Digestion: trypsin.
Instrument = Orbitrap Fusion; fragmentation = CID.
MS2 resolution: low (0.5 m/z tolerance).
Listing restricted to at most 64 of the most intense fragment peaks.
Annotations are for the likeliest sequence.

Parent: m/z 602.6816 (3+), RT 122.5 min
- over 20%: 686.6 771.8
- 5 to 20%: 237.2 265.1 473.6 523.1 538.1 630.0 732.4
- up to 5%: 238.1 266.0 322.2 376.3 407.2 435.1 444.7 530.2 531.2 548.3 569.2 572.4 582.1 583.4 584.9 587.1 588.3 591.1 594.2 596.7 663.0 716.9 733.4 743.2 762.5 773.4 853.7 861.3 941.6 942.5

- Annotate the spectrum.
  771.8 (y14++), 686.6 (y12++), 630.0 (y11++), 237.2 (a2), 538.1 (b10++), 473.6 (y8++), 265.1 (b2), 732.4 (y6), 523.1 (y9++), 572.4 (y10++), 435.1 (b4), 596.7 (p-H2O+++), 733.4 (y6 M+1), 548.3 (b5)

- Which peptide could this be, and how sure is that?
  TYGLLDVVGRPTIVFR
Confidence: 0.99

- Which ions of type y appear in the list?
  y6, y8, y9, y10, y11, y12 and y14.

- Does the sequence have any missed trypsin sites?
  Zero.

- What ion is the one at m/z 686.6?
  The ion observed at m/z 686.6 is y12++. It represents the last 12 residues (LDVVGRPTIVFR), charge 2+.